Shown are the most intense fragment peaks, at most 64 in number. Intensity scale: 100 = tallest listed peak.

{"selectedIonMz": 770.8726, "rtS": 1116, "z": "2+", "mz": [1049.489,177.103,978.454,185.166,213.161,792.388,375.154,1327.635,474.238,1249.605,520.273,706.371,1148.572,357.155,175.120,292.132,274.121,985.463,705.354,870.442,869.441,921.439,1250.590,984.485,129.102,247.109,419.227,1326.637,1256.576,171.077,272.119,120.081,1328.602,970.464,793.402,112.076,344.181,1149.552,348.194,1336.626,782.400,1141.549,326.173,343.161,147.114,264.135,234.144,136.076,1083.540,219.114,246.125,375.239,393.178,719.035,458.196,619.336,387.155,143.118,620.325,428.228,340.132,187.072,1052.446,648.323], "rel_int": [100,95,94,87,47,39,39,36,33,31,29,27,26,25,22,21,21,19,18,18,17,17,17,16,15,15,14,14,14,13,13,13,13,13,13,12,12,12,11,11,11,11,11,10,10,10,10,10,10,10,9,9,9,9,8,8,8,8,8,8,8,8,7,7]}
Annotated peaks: 175.12 = y1, 375.24 = y3, 705.35 = y7, 792.39 = y8, 921.44 = y9, 978.45 = y10, 1049.49 = y11, 1148.57 = y12, 1249.61 = y13, 1336.63 = y14, 292.13 = b2, 393.18 = b3, 344.18 = y7-H2O++, 274.12 = b2-H2O, 474.24 = b4-H2O, 177.10 = a1, 264.14 = a2, 187.07 = int(GE), 375.15 = int(SADT), 120.08 = F immonium
ID: [+57.0215]-FSTVAGESGSADTVR
Confidence in the match: 75%

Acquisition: The sample was taken from Homo sapiens. Sample conditions: material: kidney biopsy, formalin-fixed paraffin-embedded; clinical group: focal segmental glomerulosclerosis (children). Proteins were cut into peptides with trypsin. Data were collected with HCD fragmentation on Q Exactive HF.